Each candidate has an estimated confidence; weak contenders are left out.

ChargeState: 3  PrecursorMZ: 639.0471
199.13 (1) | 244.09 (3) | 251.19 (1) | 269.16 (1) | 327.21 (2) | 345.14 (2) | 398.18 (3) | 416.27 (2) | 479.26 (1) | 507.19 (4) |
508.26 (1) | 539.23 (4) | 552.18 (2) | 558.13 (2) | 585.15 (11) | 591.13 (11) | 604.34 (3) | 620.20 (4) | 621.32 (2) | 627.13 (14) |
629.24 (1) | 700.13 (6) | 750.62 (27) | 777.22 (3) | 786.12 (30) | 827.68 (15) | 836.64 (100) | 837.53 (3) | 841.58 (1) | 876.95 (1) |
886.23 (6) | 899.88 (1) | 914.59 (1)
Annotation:
m/z 700.13: y(12)++
m/z 786.12: y(14)++
m/z 836.64: y(15)++
m/z 886.23: y(16)++
m/z 591.13: y(16)+++
m/z 244.09: b(3)
m/z 345.14: b(4)
m/z 827.68: y(15)-H2O++
m/z 750.62: y(13)++ or b(15)++
Sequence: SGVTATDLVLTVTQILRK
Assignment confidence: 90%
Calculated mass: 1914.1150 Da; Error: +2.3 ppm; Protein match: Aconitate hydratase (KIW84_024425, A0A9D4YK54); Location: 258-275; Residues whose order the peaks leave open: S1-G2, A5-T6, D7-K18

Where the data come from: This sample is of Lathyrus oleraceus origin. The study compares root proteome responses of a highly symbiotically responsive pea genotype (k-8274) and a low-responsive genotype (k-3358) grown in non-sterile soil. Plants were left uninoculated, given mineral nitrogen, inoculated with rhizobia, or co-inoculated with rhizobia and arbuscular mycorrhizal fungi, and roots were harvested after four weeks. This deposit holds only a subset of runs (control and rhizobia plus AMF). Conditions of this sample: strain: k-8274 (cv. Vendevil, highly responsive); material: root; treatment: Rhizobium leguminosarum bv. viciae RCAM 1026 + arbuscular mycorrhizal fungi; time: 4 weeks growth; medium: non-sterile soil. enzyme=trypsin. Instrument: LTQ Orbitrap, CID. Fragment masses are of low resolution, good to about 0.5 m/z.